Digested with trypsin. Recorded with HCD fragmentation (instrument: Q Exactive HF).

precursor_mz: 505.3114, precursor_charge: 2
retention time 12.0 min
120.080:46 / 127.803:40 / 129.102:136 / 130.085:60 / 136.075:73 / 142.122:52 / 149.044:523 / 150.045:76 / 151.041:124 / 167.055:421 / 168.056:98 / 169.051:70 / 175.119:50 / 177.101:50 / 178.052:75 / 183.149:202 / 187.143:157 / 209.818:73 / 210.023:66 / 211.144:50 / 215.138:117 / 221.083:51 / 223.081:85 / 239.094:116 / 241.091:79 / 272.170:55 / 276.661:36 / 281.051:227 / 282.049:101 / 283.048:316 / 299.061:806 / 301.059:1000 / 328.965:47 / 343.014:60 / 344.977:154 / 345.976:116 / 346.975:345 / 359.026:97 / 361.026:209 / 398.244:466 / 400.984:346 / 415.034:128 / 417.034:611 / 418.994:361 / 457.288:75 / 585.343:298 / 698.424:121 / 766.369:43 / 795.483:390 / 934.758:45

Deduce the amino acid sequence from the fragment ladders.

For precursor m/z 505.3114 and charge 2+: neutral mass 1008.608 Da.

y ladder (C-terminus first), start = water + proton (19.018):
y1 175.119: +156.101 = R
y2 272.170: +97.051 = P
y3 457.288: +185.118 = K(+57.02)
y4 585.343: +128.055 = Q
y5 698.424: +113.081 = L/I
y6 795.483: +97.059 = P
What is left from the last y ion to MH+: 214.13 = tentatively L/I + T, order unknown

The steps fix [214.13 Da]PLQK(cam)PR, where a mass stands for residues that they leave open. Each L may be isoleucine.

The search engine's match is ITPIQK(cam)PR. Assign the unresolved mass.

214.13 = IT (calculated 214.132)
The peptide's calculated mass is 1008.608 Da.

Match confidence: fairly high, 90%
Fragment annotation:
175.12,y1
187.14,a2
215.14,b2
272.17,y2
398.24,y6²⁺
457.29,y3
585.34,y4
698.42,y5
795.48,y6